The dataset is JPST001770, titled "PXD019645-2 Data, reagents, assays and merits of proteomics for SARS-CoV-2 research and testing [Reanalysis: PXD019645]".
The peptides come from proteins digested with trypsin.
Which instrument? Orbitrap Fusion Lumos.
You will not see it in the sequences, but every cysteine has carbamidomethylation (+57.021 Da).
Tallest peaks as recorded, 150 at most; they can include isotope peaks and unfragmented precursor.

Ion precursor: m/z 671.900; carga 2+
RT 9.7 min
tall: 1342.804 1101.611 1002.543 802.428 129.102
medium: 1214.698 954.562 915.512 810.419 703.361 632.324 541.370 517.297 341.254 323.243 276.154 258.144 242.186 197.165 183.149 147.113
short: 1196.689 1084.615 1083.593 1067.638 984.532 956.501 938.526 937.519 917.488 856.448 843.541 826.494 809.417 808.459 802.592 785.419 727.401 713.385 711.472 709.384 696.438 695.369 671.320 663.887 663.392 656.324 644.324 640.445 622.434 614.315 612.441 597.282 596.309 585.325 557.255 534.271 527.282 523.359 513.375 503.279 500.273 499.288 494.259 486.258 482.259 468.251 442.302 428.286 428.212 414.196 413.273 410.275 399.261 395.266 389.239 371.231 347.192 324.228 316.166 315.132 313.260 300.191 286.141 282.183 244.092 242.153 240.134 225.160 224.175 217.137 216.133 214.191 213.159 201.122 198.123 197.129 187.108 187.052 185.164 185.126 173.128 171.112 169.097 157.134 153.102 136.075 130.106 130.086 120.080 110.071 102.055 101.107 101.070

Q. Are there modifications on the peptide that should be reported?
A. No modification to report.

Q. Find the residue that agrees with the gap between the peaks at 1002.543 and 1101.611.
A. Delta = 99.068; match: valine (V) (residue mass 99.068).

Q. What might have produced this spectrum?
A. KLVSIVADQLEK (very strong, 99%)

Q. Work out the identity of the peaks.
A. 101.070 is Imm-Q, 101.107 is a1, 102.055 is Imm-E, 129.102 is y1-H2O, 130.086 is y1-NH3, 130.106 is y1-H2O 13C, 147.113 is y1, 169.097 is internal VS-H2O, 171.112 is internal VA, 173.128 is internal SI-CO, 185.164 is internal LV-CO, 187.108 is internal VS, 201.122 is internal SI, 213.159 is internal LV, 214.191 is a2, 224.175 is b2-H2O, 225.160 is b2-NH3, 242.186 is b2, 244.092 is internal DQ, 258.144 is y2-H2O, 276.154 is y2, 282.183 is internal LVS-H2O, 286.141 is internal VAD, 300.191 is internal LVS, 313.260 is a3, 315.132 is internal ADQ, 323.243 is b3-H2O, 324.228 is b3-NH3, 341.254 is b3, 371.231 is y3-H2O, 389.239 is y3, 399.261 is internal VSIV, 410.275 is b4-H2O, 413.273 is internal LVSI, 414.196 is internal VADQ, 428.212 is internal ADQL, 428.286 is b4, 499.288 is y4-H2O, 500.273 is y4-NH3, 513.375 is a5, 517.297 is y4, 523.359 is b5-H2O, 541.370 is b5, 614.315 is y5-H2O, 632.324 is y5, 663.392 is prec-NH3^2, 703.361 is y6, 711.472 is b7, 802.428 is y7, 826.494 is b8, 915.512 is y8, 954.562 is b9, 984.532 is y9-H2O, 1002.543 is y9, 1067.638 is b10, 1083.593 is y10-H2O, 1101.611 is y10, 1196.689 is b11, 1214.698 is y11

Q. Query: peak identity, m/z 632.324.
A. Identity of m/z 632.324: y5 - the last 5 residues (DQLEK), charge 1+.

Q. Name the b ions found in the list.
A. b2, b3, b4, b5, b7, b8, b9, b10 and b11.

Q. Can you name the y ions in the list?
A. y1, y2, y3, y4, y5, y6, y7, y8, y9, y10 and y11.